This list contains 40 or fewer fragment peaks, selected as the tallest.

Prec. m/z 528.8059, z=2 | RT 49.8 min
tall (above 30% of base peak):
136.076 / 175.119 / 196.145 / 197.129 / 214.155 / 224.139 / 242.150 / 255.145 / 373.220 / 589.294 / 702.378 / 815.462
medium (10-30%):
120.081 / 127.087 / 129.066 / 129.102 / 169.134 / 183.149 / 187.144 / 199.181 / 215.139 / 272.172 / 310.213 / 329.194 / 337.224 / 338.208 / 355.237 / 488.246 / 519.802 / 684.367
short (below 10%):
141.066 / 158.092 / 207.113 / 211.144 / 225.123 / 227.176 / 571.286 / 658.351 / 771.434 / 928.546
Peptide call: QLILTDTPR
Probability: 0.99
PTMs: none | Theoretical neutral mass: 1055.5975 Da | Precursor mass error: -0.2 ppm | Bonds covered: 8 of 8 | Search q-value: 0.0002 | Protein: non-specific serine/threonine protein kinase (PTSG_03674, F2U695) | Residues: 440-448 | Observed mass: 1055.597 Da | Residues whose order the peaks leave open: none
Peaks accounted for: {"y6": 702.378, "y7": 815.462, "y5": 589.294, "a2": 214.155, "y3": 373.220, "b2-H2O": 224.139, "int LT-H2O": 197.129, "y1": 175.119, "b2": 242.150, "y2-NH3": 255.145, "y2": 272.172, "y4": 488.246, "precursor-H2O++": 519.802, "int LI-CO": 199.181, "b3-H2O": 337.224, "b3-NH3": 338.208, "int LT": 215.139, "b3": 355.237, "y6-H2O": 684.367, "int LT-CO": 187.144, "b2-NH3": 225.123, "y5-H2O": 571.286, "y8": 928.546, "int LI": 227.176, "y1-NH3": 158.092}

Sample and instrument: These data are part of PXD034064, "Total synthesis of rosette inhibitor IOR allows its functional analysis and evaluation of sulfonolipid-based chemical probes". Protease for the digest: trypsin.